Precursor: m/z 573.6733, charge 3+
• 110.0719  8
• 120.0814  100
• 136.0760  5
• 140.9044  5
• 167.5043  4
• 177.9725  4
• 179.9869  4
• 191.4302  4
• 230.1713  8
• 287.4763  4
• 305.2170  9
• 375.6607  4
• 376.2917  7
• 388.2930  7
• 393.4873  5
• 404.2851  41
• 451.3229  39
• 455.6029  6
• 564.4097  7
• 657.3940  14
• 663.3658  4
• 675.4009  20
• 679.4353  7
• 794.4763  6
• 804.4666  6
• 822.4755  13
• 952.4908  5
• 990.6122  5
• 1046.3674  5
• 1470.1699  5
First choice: (tmtpro)-VPSSFFADIK(tmtpro)
Estimated probability: 0.99
Runners-up: nothing close
Modified residues: a TMTpro tag on the N-terminus and a TMTpro tag on K10
Chemical formula: C69[13C]14H129N13[15N]4O21
Calculated monoisotopic mass: 1717.9900 Da
Error: +4.7 ppm
Bond coverage: 6 of 9
Protein match: Receptor-type tyrosine-protein phosphatase N2 (Ptprn2, P80560)
Location: 525-534
Taxon: Mus musculus
Annotated peaks:
451.3229 → y1
564.4097 → y2
679.4353 → y3
404.2851 → b1
675.4009 → b4
822.4755 → b5
657.3940 → b4-H2O
804.4666 → b5-H2O
376.2917 → a1
794.4763 → a5
120.0814 → Imm-F
305.2170 → intact tag

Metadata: The specimen is from Mus musculus. Recorded for this sample: material: medial prefrontal cortex. The digest was prepared with trypsin. Recorded on Orbitrap Fusion Lumos.